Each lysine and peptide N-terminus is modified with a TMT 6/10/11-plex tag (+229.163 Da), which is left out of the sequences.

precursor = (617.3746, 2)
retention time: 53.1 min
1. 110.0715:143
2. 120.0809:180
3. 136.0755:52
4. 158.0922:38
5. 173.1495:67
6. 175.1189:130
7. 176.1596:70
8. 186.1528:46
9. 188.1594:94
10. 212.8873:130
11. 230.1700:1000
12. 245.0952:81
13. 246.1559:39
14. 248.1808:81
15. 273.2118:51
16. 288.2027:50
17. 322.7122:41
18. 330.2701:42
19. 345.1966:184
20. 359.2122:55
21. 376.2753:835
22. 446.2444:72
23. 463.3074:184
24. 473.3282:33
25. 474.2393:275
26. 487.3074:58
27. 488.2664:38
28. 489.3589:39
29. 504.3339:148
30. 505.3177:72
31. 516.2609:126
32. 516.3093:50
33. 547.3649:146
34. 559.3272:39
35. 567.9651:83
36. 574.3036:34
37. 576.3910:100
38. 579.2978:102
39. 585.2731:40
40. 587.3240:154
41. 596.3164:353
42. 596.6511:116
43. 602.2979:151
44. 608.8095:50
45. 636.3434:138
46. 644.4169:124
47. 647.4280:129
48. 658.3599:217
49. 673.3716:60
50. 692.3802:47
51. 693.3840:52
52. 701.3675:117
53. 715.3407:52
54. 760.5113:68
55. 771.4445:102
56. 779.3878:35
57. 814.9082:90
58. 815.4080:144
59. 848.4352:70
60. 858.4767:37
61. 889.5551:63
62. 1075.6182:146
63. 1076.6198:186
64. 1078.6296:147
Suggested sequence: DELAISK, secure, 99%
Mods: only the fixed ones | Precursor error: -2.9 ppm | From protein: B-cell receptor-associated protein (BCAP31, A0A3Q2HD05) | Protein positions: 213-219 | Taxon: Equus caballus | Measured neutral mass: 1232.735 Da
Fragment matches: 376.2753: y1 | 463.3074: y2 | 576.3910: y3 | 647.4280: y4 | 760.5113: y5 | 889.5551: y6 | 345.1966: b1 | 474.2393: b2 | 587.3240: b3 | 658.3599: b4 | 771.4445: b5 | 858.4767: b6 | 446.2444: a2 | 559.3272: a3 | 230.1700: cleaved tag

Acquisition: Taxon: Equus caballus. Conditions of this sample: strain: Warmblood; material: gluteus medius muscle; mixed groups: myofibrillar myopathy and control horses in one TMT10 set; extract: RIPA buffer protein extract, tryptic peptides. The proteins had been digested by trypsin. Instrument = Q Exactive HF.